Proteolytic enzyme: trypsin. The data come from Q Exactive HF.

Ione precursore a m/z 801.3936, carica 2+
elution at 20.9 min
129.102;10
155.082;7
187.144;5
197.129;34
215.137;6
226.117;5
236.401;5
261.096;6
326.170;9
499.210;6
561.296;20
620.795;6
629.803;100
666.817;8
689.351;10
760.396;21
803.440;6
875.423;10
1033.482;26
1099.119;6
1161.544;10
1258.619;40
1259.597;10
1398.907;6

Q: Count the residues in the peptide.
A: 16 residues in total.

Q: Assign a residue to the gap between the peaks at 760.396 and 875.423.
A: Gap: 115.027 | Match: aspartate (D) | Residue mass: 115.027

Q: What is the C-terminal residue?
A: It is lysine (K).

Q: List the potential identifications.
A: LTEPGAGTDAQGQQTK
Match probability: 99%

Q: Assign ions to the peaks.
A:
y5: 561.30
y6: 689.35
y7: 760.40
y8: 875.42
y10: 1033.48
y12: 1161.54
y13: 1258.62
y13^2: 629.80
b2: 215.14
y1-H2O: 129.10
y13-H2O^2: 620.80
b2-H2O: 197.13
b3-H2O: 326.17
a2: 187.14
int PG: 155.08
int PGA: 226.12
int PGAGTD: 499.21

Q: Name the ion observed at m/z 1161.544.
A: m/z 1161.544 is labelled y12, which refers to the last 12 residues (GAGTDAQGQQTK), charge 1+.

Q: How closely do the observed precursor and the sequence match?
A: The computed m/z is 801.3919; the error is therefore +2.1 ppm.

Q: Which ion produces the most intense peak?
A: mz=629.803; ion=y13^2; description=the last 13 residues (PGAGTDAQGQQTK), charge 2+